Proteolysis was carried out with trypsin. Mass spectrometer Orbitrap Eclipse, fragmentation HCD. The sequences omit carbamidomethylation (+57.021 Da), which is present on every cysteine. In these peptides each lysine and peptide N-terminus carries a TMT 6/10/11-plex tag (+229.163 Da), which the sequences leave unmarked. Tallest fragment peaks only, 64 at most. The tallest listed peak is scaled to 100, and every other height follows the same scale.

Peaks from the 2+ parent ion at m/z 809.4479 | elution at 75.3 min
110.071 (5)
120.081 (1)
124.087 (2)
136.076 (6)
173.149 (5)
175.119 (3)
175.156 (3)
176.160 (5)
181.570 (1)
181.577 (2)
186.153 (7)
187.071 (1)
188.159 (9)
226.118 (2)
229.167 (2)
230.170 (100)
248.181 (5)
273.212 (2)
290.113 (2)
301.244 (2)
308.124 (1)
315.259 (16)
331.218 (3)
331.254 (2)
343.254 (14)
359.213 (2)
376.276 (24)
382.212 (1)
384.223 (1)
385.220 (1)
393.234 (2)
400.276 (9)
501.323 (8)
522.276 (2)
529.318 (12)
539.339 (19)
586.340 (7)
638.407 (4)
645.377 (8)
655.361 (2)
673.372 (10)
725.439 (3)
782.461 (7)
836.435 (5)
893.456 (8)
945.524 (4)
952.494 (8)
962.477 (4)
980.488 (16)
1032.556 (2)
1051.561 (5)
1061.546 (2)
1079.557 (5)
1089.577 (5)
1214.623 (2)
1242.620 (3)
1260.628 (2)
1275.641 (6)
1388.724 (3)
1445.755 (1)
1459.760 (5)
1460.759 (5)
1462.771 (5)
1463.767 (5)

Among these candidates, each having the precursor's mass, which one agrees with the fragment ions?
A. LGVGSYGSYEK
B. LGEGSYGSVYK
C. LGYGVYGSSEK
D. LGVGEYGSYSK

B, i.e. LGEGSYGSVYK.

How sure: 0.99
Interpreted peaks: 136.076 = Imm-Y; 187.071 = int. GE; 230.170 = intact tag; 290.113 = int. GSY-H2O; 308.124 = int. GSY; 315.259 = a(1); 343.254 = b(1); 376.276 = y(1); 400.276 = b(2); 501.323 = a(3); 529.318 = b(3); 539.339 = y(2); 586.340 = b(4); 638.407 = y(3); 645.377 = a(5); 655.361 = b(5)-H2O; 673.372 = b(5); 725.439 = y(4); 782.461 = y(5); 836.435 = b(6); 893.456 = b(7); 945.524 = y(6); 952.494 = a(8); 962.477 = b(8)-H2O; 980.488 = b(8); 1032.556 = y(7); 1051.561 = a(9); 1061.546 = b(9)-H2O; 1079.557 = b(9); 1089.577 = y(8); 1214.623 = a(10); 1242.620 = b(10); 1275.641 = y(10)